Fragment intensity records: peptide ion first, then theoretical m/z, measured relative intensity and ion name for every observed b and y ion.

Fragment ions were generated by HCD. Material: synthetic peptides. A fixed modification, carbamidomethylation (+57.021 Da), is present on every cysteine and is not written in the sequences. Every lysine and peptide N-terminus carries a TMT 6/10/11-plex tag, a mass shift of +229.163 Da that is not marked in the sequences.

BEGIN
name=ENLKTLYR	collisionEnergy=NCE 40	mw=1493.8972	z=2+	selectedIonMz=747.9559
m/z                 Relative intensity  annotation
1157.7294           90                  b6
1136.6989           340                 y7
1044.6454           140                 b5
1022.6560           50                  y6
943.5977            190                 b4
909.5719            90                  y5
660.9000            200                 b7^2+
586.3398            240                 b3
579.3683            270                 b6^2+
568.8531            140                 y7^2+
552.3140            170                 y4
522.8263            320                 b5^2+
511.8316            80                  y6^2+
473.2557            350                 b2
472.3025            190                 b4^2+
451.2664            110                 y3
359.2128            310                 b1
338.1823            100                 y2
175.1190            999                 y1
END

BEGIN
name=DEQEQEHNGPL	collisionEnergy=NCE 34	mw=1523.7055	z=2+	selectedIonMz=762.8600
m/z                 Relative intensity  annotation
1296.5654           30                  b9
1239.5439           40                  b8
1125.5010           150                 b7
988.4421            999                 b6
859.3995            480                 b5
731.3409            519                 b4
697.3127            110                 b10^2+
648.7863            669                 b9^2+
620.2756            909                 b8^2+
602.2983            230                 b3
563.2542            789                 b7^2+
537.2780            130                 y5
474.2397            180                 b2
400.2191            50                  y4
345.1971            200                 b1
286.1761            90                  y3
229.1547            390                 y2
END

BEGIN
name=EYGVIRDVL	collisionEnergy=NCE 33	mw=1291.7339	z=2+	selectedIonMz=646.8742
m/z                 Relative intensity  annotation
934.5356            190                 y8
791.4501            160                 b5
771.4723            90                  y7
714.4509            10                  y6
678.3660            400                 b4
615.3824            60                  y5
581.3269            270                 b8^2+
579.2976            80                  b3
531.7927            999                 b7^2+
522.2761            80                  b2
502.2984            30                  y4
474.2792            250                 b6^2+
359.2128            310                 b1
231.1703            50                  y2
132.1019            30                  y1
END

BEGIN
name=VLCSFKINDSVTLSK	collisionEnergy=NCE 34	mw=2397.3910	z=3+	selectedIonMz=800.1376
m/z                 Relative intensity  annotation
1205.6938           30                  y9
1092.6099           70                  y8
1035.5872           180                 y14^2+
1012.0685           30                  b14^2+
979.0450            90                  y13^2+
978.5669            60                  y7
968.5526            40                  b13^2+
912.0105            80                  b12^2+
899.0297            70                  y12^2+
863.5400            340                 y6
861.4866            140                 b11^2+
855.5137            40                  y11^2+
836.4538            30                  b5
811.9525            180                 b10^2+
781.9796            60                  y10^2+
776.5079            80                  y5
768.4365            999                 b9^2+
710.9230            120                 b8^2+
689.3854            40                  b4
677.4395            270                 y4
653.9015            160                 b7^2+
602.3533            70                  b3
597.3595            250                 b6^2+
576.3918            130                 y3
463.3078            260                 y2
442.3227            140                 b2
376.2757            200                 y1
329.2386            360                 b1
END

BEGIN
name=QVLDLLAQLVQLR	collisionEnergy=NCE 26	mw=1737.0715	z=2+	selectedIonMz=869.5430
m/z                 Relative intensity  annotation
1380.8573           360                 y12
1322.8245           230                 b10
1281.7889           340                 y11
1223.7561           140                 b9
1168.7048           260                 y10
1110.6720           130                 b8
1053.6779           809                 y9
982.6135            130                 b7
940.5938            180                 y8
911.5764            310                 b6
827.5098            330                 y7
798.4922            260                 b5
756.4727            160                 y6
685.4082            999                 b4
628.4141            100                 y5
570.3813            200                 b3
515.3300            110                 y4
457.2972            440                 b2
416.2616            140                 y3
358.2288            420                 b1
288.2030            70                  y2
175.1190            230                 y1
END

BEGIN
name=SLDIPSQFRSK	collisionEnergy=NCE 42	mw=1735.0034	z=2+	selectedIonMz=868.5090
m/z                 Relative intensity  annotation
1306.7317           30                  y9
1191.7047           240                 y8
1078.6206           140                 y7
658.3973            130                 b4
619.4089            20                  y3
596.3560            60                  y8^2+
545.3132            999                 b3
539.8140            50                  y7^2+
463.3078            120                 y2
430.2863            150                 b2
376.2757            180                 y1
317.2022            280                 b1
END